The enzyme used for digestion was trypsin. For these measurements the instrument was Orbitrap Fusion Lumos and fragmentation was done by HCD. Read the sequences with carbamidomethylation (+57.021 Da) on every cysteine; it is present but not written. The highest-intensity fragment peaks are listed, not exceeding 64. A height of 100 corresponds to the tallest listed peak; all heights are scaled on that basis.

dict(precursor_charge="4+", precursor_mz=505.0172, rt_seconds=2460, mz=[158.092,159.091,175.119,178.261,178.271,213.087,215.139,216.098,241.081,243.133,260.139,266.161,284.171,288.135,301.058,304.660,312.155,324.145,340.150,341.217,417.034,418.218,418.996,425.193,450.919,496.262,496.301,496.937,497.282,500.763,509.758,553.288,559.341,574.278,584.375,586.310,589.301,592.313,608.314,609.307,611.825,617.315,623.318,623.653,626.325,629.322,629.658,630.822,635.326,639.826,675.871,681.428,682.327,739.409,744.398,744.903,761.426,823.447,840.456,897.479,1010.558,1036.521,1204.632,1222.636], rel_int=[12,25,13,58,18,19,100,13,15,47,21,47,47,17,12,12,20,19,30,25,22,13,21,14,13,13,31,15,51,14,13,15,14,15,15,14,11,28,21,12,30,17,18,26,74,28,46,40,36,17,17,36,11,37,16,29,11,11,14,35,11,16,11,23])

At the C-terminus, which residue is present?
Lysine (K).

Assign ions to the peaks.
159.091	immonium W
213.087	internal-PD
215.139	a2
243.133	b2
260.139	internal-TW-CO
266.161	y2-H2O
284.171	y2
288.135	internal-TW
304.660	y5-H2O 2+
324.145	internal-WH
425.193	internal-TWH
450.919	y12 3+
497.282	y4
500.763	precursor-NH3 4+
553.288	internal-TWHK
589.301	b10 2+
592.313	y15 3+
608.314	y5-H2O
611.825	y11 2+
626.325	y5
630.822	b11-H2O 2+
635.326	y16 3+
639.826	b11 2+
675.871	y12 2+
739.409	y6
744.398	y13 2+
840.456	y7
897.479	y8
1010.558	y9
1204.632	y11-H2O
1222.636	y11

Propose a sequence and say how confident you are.
IETWHKPDLGTLENVHK, almost certain, 99%